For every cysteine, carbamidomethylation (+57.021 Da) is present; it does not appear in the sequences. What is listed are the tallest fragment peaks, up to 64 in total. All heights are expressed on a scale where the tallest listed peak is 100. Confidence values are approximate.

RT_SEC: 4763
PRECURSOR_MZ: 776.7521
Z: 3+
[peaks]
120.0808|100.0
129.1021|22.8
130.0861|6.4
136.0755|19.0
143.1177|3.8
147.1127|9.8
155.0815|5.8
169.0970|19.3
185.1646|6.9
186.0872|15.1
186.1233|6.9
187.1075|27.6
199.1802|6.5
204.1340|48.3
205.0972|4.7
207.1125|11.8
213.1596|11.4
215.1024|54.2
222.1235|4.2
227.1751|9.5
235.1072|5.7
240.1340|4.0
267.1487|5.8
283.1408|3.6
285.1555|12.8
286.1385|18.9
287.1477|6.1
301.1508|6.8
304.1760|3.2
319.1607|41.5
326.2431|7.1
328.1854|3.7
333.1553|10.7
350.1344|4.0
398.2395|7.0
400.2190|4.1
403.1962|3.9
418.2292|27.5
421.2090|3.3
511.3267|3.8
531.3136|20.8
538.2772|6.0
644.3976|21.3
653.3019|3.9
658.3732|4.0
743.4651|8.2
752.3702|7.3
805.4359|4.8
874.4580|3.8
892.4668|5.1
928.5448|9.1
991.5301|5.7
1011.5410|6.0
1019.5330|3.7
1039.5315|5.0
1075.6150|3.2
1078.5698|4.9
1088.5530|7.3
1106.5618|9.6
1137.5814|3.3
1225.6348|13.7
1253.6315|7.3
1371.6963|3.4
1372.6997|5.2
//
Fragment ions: y1 +K 147.1127; y2 +G 204.1340; y3 +D 319.1607; y4 +V 418.2292; y5 +L 531.3136; y6 +L 644.3976; y7 +V 743.4651; y9 +GQ 928.5448; y10 +F 1075.6150; b2 +VD 215.1024; b3 +A 286.1385; b6 +YFR 752.3702; b9 +PGL 1019.5330; b10 +S 1106.5618; b11 +F 1253.6315; y1-H2O 129.1021; y1-NH3 130.0861; y2-H2O 186.1233; y3-H2O 301.1508; y4-H2O 400.2190; b10-H2O 1088.5530; a2 187.1075; a9 991.5301; a10 1078.5698; a11 1225.6348; PG internal 155.0815; VL-CO internal 185.1646; GQ internal 186.0872; LL-CO internal 199.1802; FG internal 205.0972; AY-CO internal 207.1125; VL internal 213.1596; LL internal 227.1751; AY internal 235.1072; GQV internal 285.1555; FR internal 304.1760; VLL internal 326.2431; LVD internal 328.1854; FGQ internal 333.1553; DAY internal 350.1344; GQVL internal 398.2395; AYFR internal 538.2772; immonium F 120.0808; immonium Y 136.0755
Proposed sequence: VDAYFRPGLSFFGQVLLVDGK
Assignment confidence: firm, 99%
Matched intensity: 86%
Cleavages seen: 14 of 20
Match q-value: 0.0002
Order not fixed by the main ion series: V1-D2, Y4-R6, P7-L9, G13-Q14

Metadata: The protease here was trypsin. The instrument was Q Exactive.